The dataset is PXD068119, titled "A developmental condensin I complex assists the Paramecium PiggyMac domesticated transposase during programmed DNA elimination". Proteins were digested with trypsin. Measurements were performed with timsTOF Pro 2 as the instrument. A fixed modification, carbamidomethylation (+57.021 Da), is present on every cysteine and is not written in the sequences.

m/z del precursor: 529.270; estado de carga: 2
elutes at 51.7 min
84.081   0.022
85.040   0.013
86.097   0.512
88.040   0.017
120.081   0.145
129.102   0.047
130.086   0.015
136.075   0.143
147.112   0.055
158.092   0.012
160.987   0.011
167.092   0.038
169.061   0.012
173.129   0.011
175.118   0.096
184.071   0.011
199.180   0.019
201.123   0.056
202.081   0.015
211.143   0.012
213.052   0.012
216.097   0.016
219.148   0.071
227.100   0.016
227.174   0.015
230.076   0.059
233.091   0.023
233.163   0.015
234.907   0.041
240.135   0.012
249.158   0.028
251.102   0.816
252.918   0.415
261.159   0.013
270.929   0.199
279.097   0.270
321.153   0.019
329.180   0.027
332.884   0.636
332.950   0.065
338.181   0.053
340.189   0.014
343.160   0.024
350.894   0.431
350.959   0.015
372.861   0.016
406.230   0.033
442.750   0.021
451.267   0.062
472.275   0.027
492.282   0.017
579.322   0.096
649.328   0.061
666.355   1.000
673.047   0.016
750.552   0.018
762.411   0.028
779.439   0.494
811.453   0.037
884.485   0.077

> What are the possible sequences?
DYISQIYR - 0.99

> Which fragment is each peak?
666.355	y5
251.102	a2
86.097	imm L/I
779.439	y6
279.097	b2
136.075	imm Y
579.322	y4
175.118	y1
451.267	y3
649.328	y5-NH3
201.123	IS internal
338.181	y2
762.411	y6-NH3
329.180	ISQ internal
321.153	y2-NH3
88.040	a1
216.097	SQ internal
158.092	y1-NH3
173.129	IS-CO internal